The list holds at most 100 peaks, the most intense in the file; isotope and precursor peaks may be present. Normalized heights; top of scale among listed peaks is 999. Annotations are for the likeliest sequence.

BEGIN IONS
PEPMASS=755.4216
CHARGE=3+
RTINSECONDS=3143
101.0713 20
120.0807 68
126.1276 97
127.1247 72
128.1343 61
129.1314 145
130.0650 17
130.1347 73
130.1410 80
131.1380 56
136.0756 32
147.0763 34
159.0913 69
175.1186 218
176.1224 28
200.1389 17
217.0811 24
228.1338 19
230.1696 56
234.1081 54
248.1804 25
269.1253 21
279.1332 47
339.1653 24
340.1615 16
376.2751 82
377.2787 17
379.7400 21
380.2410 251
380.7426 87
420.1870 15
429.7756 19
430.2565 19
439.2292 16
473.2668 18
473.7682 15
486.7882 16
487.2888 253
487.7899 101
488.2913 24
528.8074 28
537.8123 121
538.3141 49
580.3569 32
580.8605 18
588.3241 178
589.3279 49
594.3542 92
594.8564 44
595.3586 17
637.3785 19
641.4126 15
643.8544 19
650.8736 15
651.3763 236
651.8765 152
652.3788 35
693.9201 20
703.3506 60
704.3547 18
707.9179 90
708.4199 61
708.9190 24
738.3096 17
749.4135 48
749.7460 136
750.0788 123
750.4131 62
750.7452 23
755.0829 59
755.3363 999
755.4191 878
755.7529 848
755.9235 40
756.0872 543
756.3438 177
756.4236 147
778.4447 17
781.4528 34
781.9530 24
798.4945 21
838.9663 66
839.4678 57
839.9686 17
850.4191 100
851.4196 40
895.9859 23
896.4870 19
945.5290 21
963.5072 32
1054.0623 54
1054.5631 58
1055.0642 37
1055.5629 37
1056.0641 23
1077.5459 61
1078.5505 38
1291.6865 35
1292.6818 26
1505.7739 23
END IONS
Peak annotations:
imm(F): 120.0807
tag reporter: 126.1276
tag reporter: 127.1247
tag reporter: 128.1343
tag reporter: 129.1314
tag reporter: 130.1347
tag reporter: 130.1410
tag reporter: 131.1380
imm(W): 159.0913
y1: 175.1186
y1 M+1: 176.1224
int LN-28: 200.1389
int DT: 217.0811
int LN: 228.1338
tag ion: 230.1696
b3^2: 380.2410
b3^2 M+1: 380.7426
b4^2: 429.7756
b5^2: 487.2888
b5^2 M+1: 487.7899
b5^2 M+2: 488.2913
b6-18^2: 528.8074
b6^2: 537.8123
b6^2 M+1: 538.3141
y4: 588.3241
y4 M+1: 589.3279
b7^2: 594.3542
b7^2 M+1: 594.8564
b7^2 M+2: 595.3586
b8^2: 651.3763
b8^2 M+1: 651.8765
b8^2 M+2: 652.3788
y5: 703.3506
y5 M+1: 704.3547
b9^2: 707.9179
b9^2 M+1: 708.4199
b9^2 M+2: 708.9190
parent-18^3: 749.4135
parent-17^3: 749.7460
parent-17^3 M+1: 750.0788
parent-17^3 M+2: 750.4131
parent-17^3 M+3: 750.7452
parent^3: 755.4191
parent^3 M+1: 755.7529
parent^3 M+2: 756.0872
parent^3 M+3: 756.4236
b10^2: 781.4528
b10^2 M+1: 781.9530
b11^2: 838.9663
b11^2 M+1: 839.4678
b11^2 M+2: 839.9686
y6: 850.4191
y6 M+1: 851.4196
b12^2: 895.9859
b12^2 M+1: 896.4870
y7: 963.5072
y8: 1077.5459
y8 M+1: 1078.5505
y10: 1291.6865
y10 M+1: 1292.6818
y12: 1505.7739
First choice: (tmt)-K(tmt)GDVDTLNIFN(deam)NWIR [confident]
Modified residues: a TMT 6/10/11-plex tag on the N-terminus, a TMT 6/10/11-plex tag on K1 and deamidation on N11; Molecular formula: C97[13C]8H164N24[15N]2O29; Monoisotopic mass: 2263.2367 Da; Mass error: +2.8 ppm; Share of listed intensity explained: 75%; Bond coverage: 11 of 14; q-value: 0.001; Neutral mass: 2263.243 Da; Order taken from the database: K1-D3, W13-I14

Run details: Source organism: Oceanidesulfovibrio marinus. Proteins were subjected to digestion with trypsin. Recorded with HCD fragmentation (instrument: Q Exactive Plus).